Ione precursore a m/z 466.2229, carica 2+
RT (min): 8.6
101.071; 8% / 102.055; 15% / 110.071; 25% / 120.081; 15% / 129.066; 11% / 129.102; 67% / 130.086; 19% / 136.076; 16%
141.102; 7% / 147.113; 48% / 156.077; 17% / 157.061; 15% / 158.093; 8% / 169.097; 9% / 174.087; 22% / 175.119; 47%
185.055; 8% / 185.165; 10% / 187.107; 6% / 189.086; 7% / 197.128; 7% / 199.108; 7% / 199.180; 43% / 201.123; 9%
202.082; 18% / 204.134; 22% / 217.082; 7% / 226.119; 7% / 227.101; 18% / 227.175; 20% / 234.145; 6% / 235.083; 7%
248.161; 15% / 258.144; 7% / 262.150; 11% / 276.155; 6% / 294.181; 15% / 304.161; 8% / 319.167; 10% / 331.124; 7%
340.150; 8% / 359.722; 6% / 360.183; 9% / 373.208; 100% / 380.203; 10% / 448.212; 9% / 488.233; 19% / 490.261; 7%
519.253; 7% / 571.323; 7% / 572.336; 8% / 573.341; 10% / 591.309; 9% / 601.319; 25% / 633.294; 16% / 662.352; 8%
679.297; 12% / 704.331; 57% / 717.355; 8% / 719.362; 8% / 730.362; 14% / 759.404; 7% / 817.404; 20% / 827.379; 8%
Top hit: NSELDPEK [very high]
Elemental formula: C38H62N10O17
Monoisotopic mass: 930.4294 Da
Mass error: +1.9 ppm
Share of listed intensity explained: 37%
Bonds covered: 6 of 7
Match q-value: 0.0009
Neutral mass: 930.431 Da
Order taken from the database: N1-S2
Identified fragments: 102.055 [immonium E], 129.102 [y1-H2O], 130.086 [y1-NH3], 147.113 [y1], 174.087 [a2], 185.055 [b2-NH3], 202.082 [b2], 258.144 [y2-H2O], 276.155 [y2], 331.124 [b3], 373.208 [y3], 488.233 [y4], 601.319 [y5], 730.362 [y6]

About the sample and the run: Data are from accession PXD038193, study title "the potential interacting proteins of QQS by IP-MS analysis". This one is from Arabidopsis thaliana. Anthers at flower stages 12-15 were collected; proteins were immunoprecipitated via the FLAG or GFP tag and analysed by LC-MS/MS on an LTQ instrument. Experimental condition: material: anthers; time: flower stage 12-15; genotype: QQS overexpression (35S:QQS-Flag); extract: anti-FLAG immunoprecipitation. Proteins were proteolysed with trypsin. How were the spectra acquired? On LTQ, using HCD.